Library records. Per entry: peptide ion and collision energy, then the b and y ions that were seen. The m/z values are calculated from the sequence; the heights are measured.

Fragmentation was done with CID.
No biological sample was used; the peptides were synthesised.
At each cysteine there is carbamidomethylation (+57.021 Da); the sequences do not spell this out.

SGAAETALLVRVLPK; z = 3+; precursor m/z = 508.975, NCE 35
(145.061 3) "b2"
(216.098 23) "b3"
(244.166 5) "y2"
(287.135 12) "b4"
(356.247 3) "y6++"
(357.250 1) "y3"
(412.789 3) "y7++"
(416.178 7) "b5"
(469.331 6) "y8++"
(535.304 2) "b11++"
(555.374 36) "y10++"
(584.838 4) "b12++"
(619.895 79) "y11++"
(655.414 100) "y12++"
(690.932 63) "y13++"
(719.443 31) "y14++"

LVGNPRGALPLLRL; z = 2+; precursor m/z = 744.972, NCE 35
(384.224 1) "b4"
(488.290 3) "b10++"
(544.832 6) "b11++"
(553.364 6) "y10++"
(601.374 3) "b12++"
(610.385 2) "y11++"
(611.424 6) "y5"
(637.378 3) "b6"
(638.896 2) "y12++"
(679.425 16) "b13++"
(688.430 100) "y13++"
(694.399 2) "b7"
(724.508 2) "y6"
(765.437 1) "b8"
(795.545 1) "y7"
(852.567 7) "y8"
(878.521 8) "b9"
(975.573 1) "b10"
(1088.657 10) "b11"
(1201.742 4) "b12"

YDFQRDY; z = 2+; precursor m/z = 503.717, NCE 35
(182.081 7) "y1"
(279.098 51) "b2"
(297.108 6) "y2"
(364.672 15) "y5++"
(413.180 10) "b6++"
(422.185 4) "y6++"
(426.166 13) "b3"
(453.209 24) "y3"
(554.225 5) "b4"
(581.268 28) "y4"
(710.326 10) "b5"
(728.336 100) "y5"
(825.353 17) "b6"
(843.363 15) "y6"

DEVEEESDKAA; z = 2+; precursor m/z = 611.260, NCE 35
(245.077 6) "b2"
(289.187 1) "y3"
(344.145 4) "b3"
(404.214 2) "y4"
(473.188 5) "b4"
(489.225 3) "y9++"
(491.246 3) "y5"
(531.217 32) "b9++"
(566.736 100) "b10++"
(602.230 12) "b5"
(620.289 3) "y6"
(731.273 9) "b6"
(749.331 5) "y7"
(818.305 2) "b7"
(878.374 7) "y8"
(933.332 5) "b8"
(977.442 6) "y9"
(1061.427 27) "b9"
(1132.464 6) "b10"

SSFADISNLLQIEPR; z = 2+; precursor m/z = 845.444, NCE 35
(272.172 67) "y2"
(322.140 1) "b3"
(393.177 3) "b4"
(401.214 91) "y3"
(508.204 6) "b5"
(514.298 52) "y4"
(621.288 16) "b6"
(642.357 100) "y5"
(708.320 7) "b7"
(755.441 64) "y6"
(801.928 3) "y14++"
(822.363 7) "b8"
(868.525 16) "y7"
(935.447 33) "b9"
(982.568 25) "y8"
(1048.531 40) "b10"
(1069.600 69) "y9"
(1176.589 34) "b11"
(1182.684 12) "y10"
(1289.674 99) "b12"
(1297.711 11) "y11"
(1368.748 4) "y12"
(1418.716 55) "b13"
(1515.817 1) "y13"

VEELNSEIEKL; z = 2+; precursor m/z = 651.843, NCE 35
(229.118 39) "b2"
(260.197 39) "y2"
(358.161 34) "b3"
(359.703 3) "y6++"
(389.239 30) "y3"
(471.245 35) "b4"
(502.324 31) "y4"
(537.787 13) "y9++"
(585.288 74) "b5"
(586.296 64) "b10++"
(602.309 10) "y10++"
(631.366 14) "y5"
(672.320 6) "b6"
(718.398 38) "y6"
(801.362 19) "b7"
(832.441 69) "y7"
(914.447 26) "b8"
(945.525 36) "y8"
(1043.489 86) "b9"
(1074.568 100) "y9"
(1171.584 9) "b10"
(1203.610 5) "y10"

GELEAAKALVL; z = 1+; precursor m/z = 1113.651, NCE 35
(500.235 2) "b5"
(543.386 4) "y5"
(571.272 11) "b6"
(614.424 1) "y6"
(685.461 1) "y7"
(699.367 6) "b7"
(770.404 21) "b8"
(883.488 43) "b9"
(927.587 2) "y9"
(982.557 100) "b10"